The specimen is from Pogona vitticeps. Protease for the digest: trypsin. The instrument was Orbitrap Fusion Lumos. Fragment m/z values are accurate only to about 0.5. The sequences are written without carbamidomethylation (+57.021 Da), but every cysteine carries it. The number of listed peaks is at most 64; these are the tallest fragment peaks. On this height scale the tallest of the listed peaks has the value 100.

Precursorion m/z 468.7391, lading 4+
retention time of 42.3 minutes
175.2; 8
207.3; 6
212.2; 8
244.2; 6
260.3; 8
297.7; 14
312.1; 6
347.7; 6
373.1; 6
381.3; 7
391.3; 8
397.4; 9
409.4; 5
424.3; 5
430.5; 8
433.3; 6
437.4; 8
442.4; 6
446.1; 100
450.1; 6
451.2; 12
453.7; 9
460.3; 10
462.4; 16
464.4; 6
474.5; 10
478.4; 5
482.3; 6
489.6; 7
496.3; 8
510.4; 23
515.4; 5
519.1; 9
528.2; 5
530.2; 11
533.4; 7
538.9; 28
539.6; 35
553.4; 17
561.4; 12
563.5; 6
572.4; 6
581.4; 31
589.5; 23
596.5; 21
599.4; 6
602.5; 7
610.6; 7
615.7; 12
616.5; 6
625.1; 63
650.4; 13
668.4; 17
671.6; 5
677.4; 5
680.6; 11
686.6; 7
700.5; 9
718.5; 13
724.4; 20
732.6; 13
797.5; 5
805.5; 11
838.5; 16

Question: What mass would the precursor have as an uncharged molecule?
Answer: Subtract 1.00728 from the m/z and multiply the result by 4: 1870.927 Da.

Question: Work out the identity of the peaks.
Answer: y4 581.4; y6(2+) +VI 397.4; y7(2+) +P 446.1; y8(2+) +E 510.4; y9(2+) +G 538.9; y10(2+) +D 596.5; y11(2+) +G 625.1; y13(2+) +SQ 732.6; b4 409.4; b5 +S 496.3; y3-17 451.2; y5-17 677.4; b3-18 244.2; y1 or b2 175.2

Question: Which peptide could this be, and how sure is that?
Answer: SSSFSQGDGEPVILHRR
Chance of being right: 0.99

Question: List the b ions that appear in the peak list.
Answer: b4 and b5.

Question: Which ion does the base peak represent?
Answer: The m/z 446.1 peak is y7(2+), meaning the last 7 residues (PVILHRR), charge 2+.

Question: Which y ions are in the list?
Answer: y4, y6, y7, y8, y9, y10, y11 and y13.